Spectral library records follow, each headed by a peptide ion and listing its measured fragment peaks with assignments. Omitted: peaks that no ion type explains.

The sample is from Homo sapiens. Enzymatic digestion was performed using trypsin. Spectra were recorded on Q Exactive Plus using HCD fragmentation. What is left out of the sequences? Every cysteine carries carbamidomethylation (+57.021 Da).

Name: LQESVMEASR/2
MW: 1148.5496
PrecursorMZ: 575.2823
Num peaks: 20
101.071 13 Q immonium
102.055 12 E immonium
104.053 4 M immonium
175.119 22 y1
214.154 7 a2
225.123 22 b2-NH3
240.098 8 internal QE-H2O
242.150 41 b2
258.107 7 internal QE
262.151 10 y2
333.189 15 y3
371.191 6 b3
462.230 12 y4
509.733 18 y9-H2O++
593.270 27 y5
692.340 15 y6
779.371 44 y7
890.399 8 y8-H2O
908.413 100 y8
1036.481 10 y9
Match confidence: 0.99